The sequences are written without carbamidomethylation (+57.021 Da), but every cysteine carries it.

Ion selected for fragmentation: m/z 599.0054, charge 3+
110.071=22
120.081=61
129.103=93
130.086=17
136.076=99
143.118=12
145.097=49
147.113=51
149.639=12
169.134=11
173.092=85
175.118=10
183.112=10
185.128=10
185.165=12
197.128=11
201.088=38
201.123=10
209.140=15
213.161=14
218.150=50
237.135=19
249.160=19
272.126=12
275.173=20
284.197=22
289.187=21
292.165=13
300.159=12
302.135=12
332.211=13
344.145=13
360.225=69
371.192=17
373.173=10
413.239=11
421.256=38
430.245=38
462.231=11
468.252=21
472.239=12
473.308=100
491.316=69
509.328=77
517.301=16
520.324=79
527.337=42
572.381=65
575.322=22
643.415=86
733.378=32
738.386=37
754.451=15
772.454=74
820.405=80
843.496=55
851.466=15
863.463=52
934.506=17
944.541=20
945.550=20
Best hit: IYKEFGITAEAVIAAAK
Conf.: firm
Modified residues: none; Calculated mass: 1793.9927 Da; Precursor error: +0.9 ppm; Intensity explained: 64%; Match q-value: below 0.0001; Protein's organism: Solanum lycopersicum; Order not shown by the fragments: I1-G6
Fragment annotation: 147.113 is y1 | 218.150 is y2 | 289.187 is y3 | 145.097 is y3 2+ | 360.225 is y4 | 473.308 is y5 | 572.381 is y6 | 643.415 is y7 | 772.454 is y8 | 843.496 is y9 | 944.541 is y10 | 738.386 is b6 | 851.466 is b7 | 129.103 is y1-H2O | 130.086 is y1-NH3 | 201.123 is y2-NH3 | 754.451 is y8-H2O | 934.506 is b8-H2O | 468.252 is b8-NH3 2+ | 249.160 is a2 | 173.092 is int. TA | 185.128 is int. IA | 185.165 is int. VI-CO | 201.088 is int. AE | 213.161 is int. VI | 272.126 is int. AEA | 284.197 is int. AVI | 292.165 is int. YK | 302.135 is int. TAE | 371.192 is int. AEAV | 373.173 is int. TAEA | 413.239 is int. EAVI | 120.081 is immonium F | 136.076 is immonium Y | 945.550 is y10 M+1

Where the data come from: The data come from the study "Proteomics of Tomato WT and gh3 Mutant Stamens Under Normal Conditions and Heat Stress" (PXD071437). Organism of origin: Solanum lycopersicum. The digesting enzyme was trypsin. Measured on Q Exactive.